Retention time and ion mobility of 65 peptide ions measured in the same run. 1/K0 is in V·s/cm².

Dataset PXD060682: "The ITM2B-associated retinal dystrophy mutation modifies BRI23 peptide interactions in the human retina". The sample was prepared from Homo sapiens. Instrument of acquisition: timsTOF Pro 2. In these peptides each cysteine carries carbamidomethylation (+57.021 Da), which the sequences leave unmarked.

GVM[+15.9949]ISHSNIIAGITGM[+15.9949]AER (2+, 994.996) RT 34.5 min; 1/K0 = 1.217
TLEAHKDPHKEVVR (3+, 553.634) RT 5.4 min; 1/K0 = 0.837
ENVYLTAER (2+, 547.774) RT 15.5 min; 1/K0 = 0.871
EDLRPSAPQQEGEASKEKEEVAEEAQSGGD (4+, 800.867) RT 15.6 min; 1/K0 = 0.882
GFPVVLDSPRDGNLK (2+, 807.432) RT 28.4 min; 1/K0 = 1.113
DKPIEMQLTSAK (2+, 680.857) RT 18.2 min; 1/K0 = 1.005
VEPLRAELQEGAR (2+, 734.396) RT 17.5 min; 1/K0 = 1.024
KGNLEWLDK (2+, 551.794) RT 20.3 min; 1/K0 = 0.852
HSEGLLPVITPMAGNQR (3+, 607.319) RT 32.2 min; 1/K0 = 0.932
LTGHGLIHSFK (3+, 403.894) RT 14.4 min; 1/K0 = 0.753
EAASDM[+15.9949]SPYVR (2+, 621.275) RT 15.7 min; 1/K0 = 0.905
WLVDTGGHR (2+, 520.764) RT 16.5 min; 1/K0 = 0.850
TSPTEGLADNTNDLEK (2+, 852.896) RT 17.4 min; 1/K0 = 1.080
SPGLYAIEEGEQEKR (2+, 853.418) RT 20.6 min; 1/K0 = 1.126
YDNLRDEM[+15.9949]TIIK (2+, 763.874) RT 26.1 min; 1/K0 = 1.059
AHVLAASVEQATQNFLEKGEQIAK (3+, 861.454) RT 38.4 min; 1/K0 = 1.138
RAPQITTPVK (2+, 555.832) RT 11.2 min; 1/K0 = 0.890
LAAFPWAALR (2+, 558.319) RT 40.5 min; 1/K0 = 0.858
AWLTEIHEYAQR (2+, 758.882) RT 29.8 min; 1/K0 = 1.078
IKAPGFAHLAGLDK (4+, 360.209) RT 25.5 min; 1/K0 = 0.760
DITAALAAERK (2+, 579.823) RT 19.8 min; 1/K0 = 0.945
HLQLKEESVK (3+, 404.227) RT 8.8 min; 1/K0 = 0.757
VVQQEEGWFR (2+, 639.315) RT 24.8 min; 1/K0 = 0.938
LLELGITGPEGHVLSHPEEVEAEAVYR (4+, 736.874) RT 34.1 min; 1/K0 = 0.989
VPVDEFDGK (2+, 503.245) RT 15.3 min; 1/K0 = 0.840
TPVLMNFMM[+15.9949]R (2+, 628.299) RT 39.3 min; 1/K0 = 0.913
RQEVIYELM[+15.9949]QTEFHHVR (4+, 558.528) RT 34.8 min; 1/K0 = 0.807
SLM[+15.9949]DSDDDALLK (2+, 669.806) RT 27.3 min; 1/K0 = 0.973
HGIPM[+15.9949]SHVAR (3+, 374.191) RT 8.2 min; 1/K0 = 0.756
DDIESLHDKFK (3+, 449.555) RT 17.8 min; 1/K0 = 0.751
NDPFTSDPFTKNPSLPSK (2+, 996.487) RT 29.3 min; 1/K0 = 1.198
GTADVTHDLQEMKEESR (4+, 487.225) RT 20.9 min; 1/K0 = 0.788
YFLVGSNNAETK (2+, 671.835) RT 21.7 min; 1/K0 = 0.986
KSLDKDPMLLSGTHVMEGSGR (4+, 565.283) RT 21.2 min; 1/K0 = 0.910
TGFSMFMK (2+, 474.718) RT 31.5 min; 1/K0 = 0.800
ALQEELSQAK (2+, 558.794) RT 14.0 min; 1/K0 = 0.905
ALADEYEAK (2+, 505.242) RT 11.5 min; 1/K0 = 0.843
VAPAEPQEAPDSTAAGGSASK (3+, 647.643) RT 10.4 min; 1/K0 = 0.947
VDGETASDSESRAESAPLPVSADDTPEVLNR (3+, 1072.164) RT 28.1 min; 1/K0 = 1.074
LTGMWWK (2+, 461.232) RT 31.4 min; 1/K0 = 0.767
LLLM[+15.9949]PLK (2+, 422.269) RT 34.1 min; 1/K0 = 0.776
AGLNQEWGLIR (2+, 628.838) RT 32.6 min; 1/K0 = 0.940
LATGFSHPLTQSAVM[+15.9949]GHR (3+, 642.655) RT 20.9 min; 1/K0 = 0.929
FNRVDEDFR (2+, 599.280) RT 14.3 min; 1/K0 = 0.922
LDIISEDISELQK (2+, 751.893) RT 35.9 min; 1/K0 = 1.025
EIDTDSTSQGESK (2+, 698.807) RT 6.0 min; 1/K0 = 0.948
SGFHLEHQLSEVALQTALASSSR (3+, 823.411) RT 36.4 min; 1/K0 = 1.088
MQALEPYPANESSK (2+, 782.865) RT 17.9 min; 1/K0 = 1.038
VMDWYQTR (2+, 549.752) RT 22.3 min; 1/K0 = 0.861
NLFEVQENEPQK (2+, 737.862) RT 22.4 min; 1/K0 = 1.005
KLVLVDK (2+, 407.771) RT 12.3 min; 1/K0 = 0.763
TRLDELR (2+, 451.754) RT 11.2 min; 1/K0 = 0.820
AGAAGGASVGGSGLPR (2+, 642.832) RT 13.1 min; 1/K0 = 0.940
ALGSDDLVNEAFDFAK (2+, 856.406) RT 39.8 min; 1/K0 = 1.093
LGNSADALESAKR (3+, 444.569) RT 10.8 min; 1/K0 = 0.778
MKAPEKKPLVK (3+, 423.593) RT 5.9 min; 1/K0 = 0.757
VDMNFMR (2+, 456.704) RT 24.0 min; 1/K0 = 0.798
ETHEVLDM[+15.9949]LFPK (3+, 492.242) RT 36.5 min; 1/K0 = 0.792
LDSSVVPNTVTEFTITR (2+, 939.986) RT 35.5 min; 1/K0 = 1.138
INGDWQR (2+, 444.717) RT 10.9 min; 1/K0 = 0.775
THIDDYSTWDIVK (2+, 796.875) RT 29.3 min; 1/K0 = 1.057
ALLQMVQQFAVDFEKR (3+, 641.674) RT 42.4 min; 1/K0 = 0.905
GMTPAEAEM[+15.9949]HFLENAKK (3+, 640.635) RT 31.0 min; 1/K0 = 0.863
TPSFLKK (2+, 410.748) RT 11.7 min; 1/K0 = 0.759
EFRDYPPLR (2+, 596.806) RT 18.1 min; 1/K0 = 0.906